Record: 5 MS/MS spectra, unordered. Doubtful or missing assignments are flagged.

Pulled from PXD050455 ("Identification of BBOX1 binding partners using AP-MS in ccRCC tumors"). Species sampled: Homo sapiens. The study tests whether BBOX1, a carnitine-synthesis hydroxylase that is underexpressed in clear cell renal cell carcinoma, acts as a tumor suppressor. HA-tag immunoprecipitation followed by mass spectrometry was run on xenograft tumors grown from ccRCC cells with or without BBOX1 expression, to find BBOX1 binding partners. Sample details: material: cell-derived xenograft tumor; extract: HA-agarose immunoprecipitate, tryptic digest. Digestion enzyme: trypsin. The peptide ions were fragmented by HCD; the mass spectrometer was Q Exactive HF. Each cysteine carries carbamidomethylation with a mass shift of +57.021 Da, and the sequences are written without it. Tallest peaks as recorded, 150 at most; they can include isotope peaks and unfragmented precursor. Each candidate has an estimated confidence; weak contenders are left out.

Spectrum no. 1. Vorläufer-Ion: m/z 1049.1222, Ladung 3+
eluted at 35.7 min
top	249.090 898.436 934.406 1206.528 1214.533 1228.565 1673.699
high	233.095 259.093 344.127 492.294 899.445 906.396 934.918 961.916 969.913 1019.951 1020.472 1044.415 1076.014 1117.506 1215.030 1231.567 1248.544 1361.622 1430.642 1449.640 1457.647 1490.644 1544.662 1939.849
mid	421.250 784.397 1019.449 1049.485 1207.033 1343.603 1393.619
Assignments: 233.095 [b2] | 259.093 [internal EE] | 344.127 [b3-H2O] | 421.250 [y3] | 492.294 [y4] | 784.397 [y6] | 898.436 [y7] | 899.445 [y7 isotope] | 934.406 [y16^2] | 969.913 [y17^2] | 1019.449 [y18^2] | 1019.951 [y18^2 isotope] | 1076.014 [y19^2] | 1228.565 [y10] | 1544.662 [y13] | 1673.699 [y14]
Peptide: MTEEEVEM(ox)LVAGHEDSNGCINYEAFVR
Certainty: probable
PTMs: oxidation on M8 | Calculated monoisotopic mass: 3144.3475 Da | Precursor error: -0.9 ppm

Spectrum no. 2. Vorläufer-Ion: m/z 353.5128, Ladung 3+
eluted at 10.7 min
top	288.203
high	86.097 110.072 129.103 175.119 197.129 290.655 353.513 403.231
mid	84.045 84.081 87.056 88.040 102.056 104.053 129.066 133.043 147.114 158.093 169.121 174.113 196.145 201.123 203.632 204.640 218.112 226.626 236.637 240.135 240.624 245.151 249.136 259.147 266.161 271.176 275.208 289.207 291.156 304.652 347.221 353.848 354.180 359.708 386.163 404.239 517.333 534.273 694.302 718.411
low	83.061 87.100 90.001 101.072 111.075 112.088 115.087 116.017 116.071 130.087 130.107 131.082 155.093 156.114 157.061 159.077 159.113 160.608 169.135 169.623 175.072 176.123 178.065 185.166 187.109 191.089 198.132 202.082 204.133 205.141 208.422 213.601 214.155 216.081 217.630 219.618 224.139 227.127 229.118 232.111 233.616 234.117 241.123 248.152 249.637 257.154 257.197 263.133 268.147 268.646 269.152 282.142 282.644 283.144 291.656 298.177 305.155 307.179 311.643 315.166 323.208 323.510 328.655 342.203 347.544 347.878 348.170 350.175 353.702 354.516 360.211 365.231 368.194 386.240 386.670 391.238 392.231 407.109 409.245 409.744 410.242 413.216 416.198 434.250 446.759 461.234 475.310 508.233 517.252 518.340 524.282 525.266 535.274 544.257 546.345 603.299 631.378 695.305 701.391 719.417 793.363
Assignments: 84.081 [imm. K-NH3] | 86.097 [imm. L/I] | 87.100 [imm. L/I isotope] | 88.040 [imm. D] | 104.053 [imm. M] | 110.072 [imm. H] | 111.075 [imm. H isotope] | 112.088 [imm. R-NH3] | 133.043 [imm. C(cam)] | 158.093 [y1-NH3] | 174.113 [b3-H2O^2] | 175.119 [y1] | 176.123 [y1 isotope] | 201.123 [internal DL-CO] | 229.118 [internal DL] | 248.152 [b2-H2O] | 249.136 [b2-NH3] | 263.133 [b4^2] | 266.161 [b2] | 271.176 [y2-NH3] | 288.203 [y2] | 289.207 [y2 isotope] | 328.655 [b5^2] | 347.221 [b3-H2O] | 353.513 [prec^3] | 353.848 [prec^3 isotope] | 354.180 [prec^3 2nd isotope] | 354.516 [prec^3 3rd isotope] | 365.231 [b3] | 386.163 [b6^2] | 403.231 [y3] | 407.109 [internal CMD] | 461.234 [y7^2] | 508.233 [b4-NH3] | 517.252 [y4-NH3] | 525.266 [b4] | 534.273 [y4] | 535.274 [y4 isotope] | 694.302 [y5] | 695.305 [y5 isotope] | 793.363 [y6]
Peptide: HKVCMDLR
Certainty: confident
PTMs: only the fixed ones | Calculated monoisotopic mass: 1057.5161 Da | Precursor error: +0.4 ppm | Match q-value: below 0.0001

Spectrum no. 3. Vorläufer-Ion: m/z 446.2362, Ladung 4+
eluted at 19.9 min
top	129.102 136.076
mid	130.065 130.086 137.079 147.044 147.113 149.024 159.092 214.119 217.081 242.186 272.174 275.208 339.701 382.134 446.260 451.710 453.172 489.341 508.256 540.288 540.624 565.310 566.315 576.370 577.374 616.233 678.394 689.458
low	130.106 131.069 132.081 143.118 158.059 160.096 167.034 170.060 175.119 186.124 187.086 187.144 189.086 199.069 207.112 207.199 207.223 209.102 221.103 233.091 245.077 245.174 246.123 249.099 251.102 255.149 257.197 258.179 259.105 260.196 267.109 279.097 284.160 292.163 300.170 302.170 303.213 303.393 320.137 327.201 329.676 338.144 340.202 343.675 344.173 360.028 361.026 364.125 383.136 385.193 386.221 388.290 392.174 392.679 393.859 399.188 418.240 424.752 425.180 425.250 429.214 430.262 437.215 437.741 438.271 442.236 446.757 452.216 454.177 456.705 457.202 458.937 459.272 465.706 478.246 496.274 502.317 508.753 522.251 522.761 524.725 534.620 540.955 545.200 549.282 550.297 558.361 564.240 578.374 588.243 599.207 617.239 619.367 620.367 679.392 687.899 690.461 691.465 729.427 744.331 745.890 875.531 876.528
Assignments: 129.102 [y1-H2O] | 130.086 [y1-NH3] | 130.106 [y1-H2O isotope] | 136.076 [imm. Y] | 137.079 [imm. Y isotope] | 147.113 [y1] | 159.092 [imm. W] | 160.096 [imm. W isotope] | 189.086 [internal ST] | 209.102 [internal HA] | 217.081 [internal DE-CO] | 242.186 [internal LK] | 245.077 [internal DE] | 245.174 [y4^2] | 249.099 [internal EH-H2O] | 251.102 [a2] | 257.197 [y2-H2O] | 258.179 [y2-NH3] | 267.109 [internal EH] | 272.174 [internal WL-CO] | 275.208 [y2] | 279.097 [b2] | 284.160 [internal LST-H2O] | 292.163 [internal YK] | 300.170 [internal WL] | 302.170 [internal LST] | 320.137 [internal EHA-H2O] | 338.144 [internal EHA] | 364.125 [internal DEH-H2O] | 382.134 [internal DEH] | 383.136 [internal DEH isotope] | 388.290 [y3] | 430.262 [internal STLK] | 438.271 [y7^2] | 453.172 [internal DEHA] | 454.177 [internal DEHA isotope] | 458.937 [y11^3] | 459.272 [y11^3 isotope] | 478.246 [internal YKW] | 489.341 [y4] | 502.317 [y8^2] | 540.288 [y13^3] | 540.624 [y13^3 isotope] | 540.955 [y13^3 2nd isotope] | 545.200 [b4] | 549.282 [internal AYKW] | 558.361 [y5-H2O] | 576.370 [y5] | 577.374 [y5 isotope] | 578.374 [y5 2nd isotope] | 588.243 [a5] | 616.233 [b5] | 617.239 [b5 isotope] | 619.367 [y10^2] | 687.899 [y11^2] | 689.458 [y6] | 690.461 [y6 isotope] | 691.465 [y6 2nd isotope] | 875.531 [y7] | 876.528 [y7 isotope]
Peptide: YDEHAYKWLSTLKK
Certainty: confident
PTMs: none | Calculated monoisotopic mass: 1780.9148 Da | Precursor error: +0.5 ppm | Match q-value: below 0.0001

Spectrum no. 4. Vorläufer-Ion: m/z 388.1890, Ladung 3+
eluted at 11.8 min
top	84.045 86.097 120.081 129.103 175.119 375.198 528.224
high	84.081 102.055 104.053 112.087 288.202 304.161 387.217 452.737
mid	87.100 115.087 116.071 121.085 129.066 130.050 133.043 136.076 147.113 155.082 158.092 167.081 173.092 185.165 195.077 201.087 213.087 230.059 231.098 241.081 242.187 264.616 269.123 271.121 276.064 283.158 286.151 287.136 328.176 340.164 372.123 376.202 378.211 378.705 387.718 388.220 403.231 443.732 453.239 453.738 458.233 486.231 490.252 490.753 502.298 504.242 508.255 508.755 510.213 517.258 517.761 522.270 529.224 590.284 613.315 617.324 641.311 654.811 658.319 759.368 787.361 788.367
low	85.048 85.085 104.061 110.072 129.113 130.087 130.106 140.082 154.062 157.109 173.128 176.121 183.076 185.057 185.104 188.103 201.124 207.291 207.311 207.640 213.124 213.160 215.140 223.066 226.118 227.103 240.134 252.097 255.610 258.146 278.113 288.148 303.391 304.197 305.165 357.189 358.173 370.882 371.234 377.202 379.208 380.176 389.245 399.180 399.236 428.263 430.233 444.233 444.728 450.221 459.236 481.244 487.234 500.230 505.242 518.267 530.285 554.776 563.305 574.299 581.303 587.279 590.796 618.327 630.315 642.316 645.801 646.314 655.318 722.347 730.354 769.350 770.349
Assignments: 84.045 [imm. E-H2O] | 85.048 [imm. E-H2O isotope] | 86.097 [imm. L/I] | 87.100 [imm. L/I isotope] | 102.055 [a1] | 104.053 [imm. M] | 112.087 [imm. R-NH3] | 129.113 [imm. R] | 157.109 [y1-H2O] | 158.092 [y1-NH3] | 173.092 [internal EA-CO] | 175.119 [y1] | 176.121 [y1 isotope] | 183.076 [internal EA-H2O] | 188.103 [y3^2] | 201.087 [internal EA] | 231.098 [a2] | 241.081 [b2-H2O] | 264.616 [b4-H2O^2] | 286.151 [y2-H2O] | 287.136 [y2-NH3] | 288.148 [internal MR] | 304.161 [y2] | 305.165 [y2 isotope] | 357.189 [y3-H2O] | 358.173 [y3-NH3] | 372.123 [b3-H2O] | 375.198 [y3] | 376.202 [y3 isotope] | 377.202 [y3 2nd isotope] | 378.211 [y6-H2O^2] | 378.705 [y6-NH3^2] | 379.208 [y6-NH3^2 isotope] | 399.236 [internal RLE] | 443.732 [y7-H2O^2] | 444.233 [y7-H2O^2 isotope] | 452.737 [y7^2] | 453.239 [y7^2 isotope] | 453.738 [y7^2 2nd isotope] | 486.231 [y4-H2O] | 487.234 [y4-H2O isotope] | 504.242 [y4] | 505.242 [y4 isotope] | 508.255 [y8-H2O^2] | 508.755 [y8-H2O^2 isotope] | 517.258 [y8^2] | 517.761 [y8^2 isotope] | 518.267 [y8^2 2nd isotope] | 528.224 [b4-H2O] | 529.224 [b4-H2O isotope] | 617.324 [y5] | 618.327 [y5 isotope] | 641.311 [b5-H2O] | 642.316 [b5-H2O isotope] | 770.349 [b6-H2O]
Peptide: EEMRLEAER
Certainty: confident
PTMs: none | Calculated monoisotopic mass: 1161.5448 Da | Precursor error: +0.3 ppm | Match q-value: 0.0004

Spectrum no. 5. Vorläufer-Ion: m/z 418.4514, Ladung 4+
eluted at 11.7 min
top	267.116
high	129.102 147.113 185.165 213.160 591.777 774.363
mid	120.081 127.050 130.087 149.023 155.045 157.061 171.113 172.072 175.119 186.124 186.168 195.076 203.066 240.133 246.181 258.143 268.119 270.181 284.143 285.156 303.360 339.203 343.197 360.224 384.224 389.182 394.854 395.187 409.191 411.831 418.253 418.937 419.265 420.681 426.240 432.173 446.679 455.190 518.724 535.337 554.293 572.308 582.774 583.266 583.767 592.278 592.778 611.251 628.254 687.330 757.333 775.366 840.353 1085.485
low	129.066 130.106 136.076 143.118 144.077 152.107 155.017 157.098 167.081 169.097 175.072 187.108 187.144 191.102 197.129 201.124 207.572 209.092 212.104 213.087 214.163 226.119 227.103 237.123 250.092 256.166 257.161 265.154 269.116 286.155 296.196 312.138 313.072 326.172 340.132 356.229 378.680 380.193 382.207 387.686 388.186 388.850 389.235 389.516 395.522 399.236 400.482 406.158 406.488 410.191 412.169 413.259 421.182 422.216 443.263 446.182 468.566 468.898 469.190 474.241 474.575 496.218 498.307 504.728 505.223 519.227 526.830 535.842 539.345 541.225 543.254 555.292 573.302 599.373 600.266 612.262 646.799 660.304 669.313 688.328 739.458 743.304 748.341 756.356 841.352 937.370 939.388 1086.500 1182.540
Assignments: 129.102 [y1-H2O] | 130.087 [y1-NH3] | 130.106 [y1-H2O isotope] | 147.113 [y1] | 240.133 [b2-H2O] | 258.143 [b2] | 356.229 [y4-H2O] | 378.680 [b7^2] | 591.777 [b11^2] | 592.278 [b11^2 isotope] | 592.778 [b11^2 2nd isotope] | 756.356 [b7] | 1182.540 [b11]
Peptide: KEASDPQPEEADGGLK
Certainty: likely